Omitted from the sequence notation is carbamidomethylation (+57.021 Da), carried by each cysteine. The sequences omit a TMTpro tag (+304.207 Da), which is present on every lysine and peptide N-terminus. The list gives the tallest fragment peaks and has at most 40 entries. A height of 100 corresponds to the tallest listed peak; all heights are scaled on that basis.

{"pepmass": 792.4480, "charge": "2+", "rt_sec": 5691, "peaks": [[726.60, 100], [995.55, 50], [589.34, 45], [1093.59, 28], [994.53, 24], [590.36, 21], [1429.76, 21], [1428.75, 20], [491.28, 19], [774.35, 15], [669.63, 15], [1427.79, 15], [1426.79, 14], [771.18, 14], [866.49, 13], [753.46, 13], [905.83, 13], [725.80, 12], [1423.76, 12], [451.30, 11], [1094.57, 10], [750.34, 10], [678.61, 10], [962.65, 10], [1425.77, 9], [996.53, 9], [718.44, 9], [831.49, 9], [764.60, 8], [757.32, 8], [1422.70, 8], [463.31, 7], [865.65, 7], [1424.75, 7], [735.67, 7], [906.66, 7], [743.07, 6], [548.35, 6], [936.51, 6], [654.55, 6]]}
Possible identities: {"WVYLEPIFGR": "99%"}
Modifications: only the fixed ones
Formula: C72[13C]7H115N15[15N]2O17
Intensity explained: 41%
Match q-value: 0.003
Taxon: Homo sapiens
Stretches of unproven order: P6-R10
Annotation: 463.31 is a(1), 491.28 is b(1), 589.34 is y(5), 590.36 is b(2), 718.44 is y(6), 753.46 is b(3), 831.49 is y(7), 866.49 is b(4), 994.53 is y(8), 995.55 is b(5), 996.53 is b(5) isotope, 1093.59 is y(9), 1094.57 is y(9) isotope

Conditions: The sample analysed here came from Homo sapiens. Sample details: material: retina (macular punch inferior to fovea); mixed in multiplex: post-mortem interval 12 h and 18 h, 7 donors; fraction: high pH fraction 34% acetonitrile. Enzymatic digestion was performed using trypsin. Peptides were fragmented with CID and the spectra were recorded on Orbitrap Eclipse. Fragment m/z values are accurate only to about 0.5.